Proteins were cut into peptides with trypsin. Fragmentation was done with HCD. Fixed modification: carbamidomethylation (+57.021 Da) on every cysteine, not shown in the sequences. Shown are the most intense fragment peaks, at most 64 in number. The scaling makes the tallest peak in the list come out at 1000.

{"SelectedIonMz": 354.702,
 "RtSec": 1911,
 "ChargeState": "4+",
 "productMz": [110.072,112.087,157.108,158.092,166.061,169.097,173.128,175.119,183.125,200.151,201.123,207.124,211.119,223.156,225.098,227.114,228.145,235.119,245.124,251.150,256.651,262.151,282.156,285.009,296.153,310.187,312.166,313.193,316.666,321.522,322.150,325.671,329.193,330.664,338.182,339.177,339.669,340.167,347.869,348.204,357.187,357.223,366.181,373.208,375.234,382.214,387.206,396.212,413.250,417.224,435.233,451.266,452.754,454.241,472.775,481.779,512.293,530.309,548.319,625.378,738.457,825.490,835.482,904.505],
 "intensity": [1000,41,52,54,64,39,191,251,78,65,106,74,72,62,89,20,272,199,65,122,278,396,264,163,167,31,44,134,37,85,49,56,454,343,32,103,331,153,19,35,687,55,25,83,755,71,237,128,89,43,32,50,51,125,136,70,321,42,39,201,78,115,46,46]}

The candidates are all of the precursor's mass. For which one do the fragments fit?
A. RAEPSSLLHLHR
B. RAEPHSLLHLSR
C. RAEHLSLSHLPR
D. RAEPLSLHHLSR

B. Totals of matched b and y ions: 7 for A, 21 for B, 5 for C and 13 for D.

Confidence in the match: very high, 99%
Peak identities: 175.119 is y(1); 262.151 is y(2); 375.234 is y(3); 512.293 is y(4); 256.651 is y(4)^2; 625.378 is y(5); 313.193 is y(5)^2; 738.457 is y(6); 825.490 is y(7); 413.250 is y(7)^2; 481.779 is y(8)^2; 321.522 is y(8)^3; 530.309 is y(9)^2; 228.145 is b(2); 357.187 is b(3); 454.241 is b(4); 296.153 is b(5)^2; 339.669 is b(6)^2; 396.212 is b(7)^2; 904.505 is b(8); 452.754 is b(8)^2; 157.108 is y(1)-18; 158.092 is y(1)-17; 245.124 is y(2)-17; 357.223 is y(3)-18; 472.775 is y(8)-18^2; 211.119 is b(2)-17; 339.177 is b(3)-18; 330.664 is b(6)-18^2; 387.206 is b(7)-18^2; 200.151 is a(2); 329.193 is a(3); 173.128 is int(SL-28); 201.123 is int(SL); 207.124 is int(PH-28); 223.156 is int(LH-28); 225.098 is int(HS); 235.119 is int(PH); 251.150 is int(LH); 322.150 is int(PHS); 338.182 is int(HSL); 435.233 is int(PHSL); 451.266 is int(HSLL); 548.319 is int(PHSLL); 110.072 is Imm-H; 112.087 is Imm-R-17